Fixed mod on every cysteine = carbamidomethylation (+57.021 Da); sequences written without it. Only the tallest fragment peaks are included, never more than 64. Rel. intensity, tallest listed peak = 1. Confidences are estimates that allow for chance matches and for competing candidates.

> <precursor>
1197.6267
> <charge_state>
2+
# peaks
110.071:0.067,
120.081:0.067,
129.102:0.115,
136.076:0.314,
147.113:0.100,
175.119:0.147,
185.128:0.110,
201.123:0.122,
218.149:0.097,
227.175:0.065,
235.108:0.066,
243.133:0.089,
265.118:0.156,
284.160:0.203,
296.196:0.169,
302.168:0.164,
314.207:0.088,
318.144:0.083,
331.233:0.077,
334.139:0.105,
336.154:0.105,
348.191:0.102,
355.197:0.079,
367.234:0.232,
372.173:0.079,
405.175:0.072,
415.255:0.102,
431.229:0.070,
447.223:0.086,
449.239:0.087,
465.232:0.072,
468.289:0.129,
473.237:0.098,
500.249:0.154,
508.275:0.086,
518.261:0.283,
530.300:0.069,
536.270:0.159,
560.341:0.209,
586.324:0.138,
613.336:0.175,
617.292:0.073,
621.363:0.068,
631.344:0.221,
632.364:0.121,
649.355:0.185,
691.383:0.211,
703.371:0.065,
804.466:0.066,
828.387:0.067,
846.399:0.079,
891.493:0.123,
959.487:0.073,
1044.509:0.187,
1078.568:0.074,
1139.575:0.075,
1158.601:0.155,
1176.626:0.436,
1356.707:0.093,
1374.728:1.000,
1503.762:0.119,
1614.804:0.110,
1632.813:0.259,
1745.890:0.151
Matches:
1. LAYTSLIEEPTPSTSLMTQIAK (prob. 99%)
PTMs: none | Bond coverage: 15 of 21 | Neutral mass: 2393.239 Da | Stretches of unproven order: L1-A2, P10-T11, P12-T14, T18-Q19
Peak annotations:
147.113: y1
218.149: y2
331.233: y3
560.341: y5
691.383: y6
804.466: y7
1176.626: y11
1374.728: y13
1632.813: y15
1745.890: y16
185.128: b2
348.191: b3
449.239: b4
536.270: b5
649.355: b6
1503.762: b14
129.102: y1-H2O
201.123: y2-NH3
314.207: y3-NH3
1356.707: y13-H2O
1614.804: y15-H2O
431.229: b4-H2O
518.261: b5-H2O
631.344: b6-H2O
508.275: a5
621.363: a6
227.175: int. LI
235.108: int. AY
243.133: int. IE
265.118: int. YT
284.160: int. TSL-H2O
302.168: int. TSL
318.144: int. AYT-H2O
336.154: int. AYT
372.173: int. IEE
415.255: int. TSLI
465.232: int. YTSL
617.292: int. PSTSLM
136.076: immonium Y

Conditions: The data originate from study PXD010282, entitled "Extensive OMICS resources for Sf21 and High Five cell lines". Organisms in this study: Spodoptera frugiperda and Trichoplusia ni. Sample conditions: strain: Sf21; material: cells; extract: tryptic peptides, high pH reversed-phase prefractionated; method: MaxQuant Andromeda peak list, HCD FTMS. Cleaved with trypsin. Fragments with a clear isotope pattern were recalculated as singly charged ions.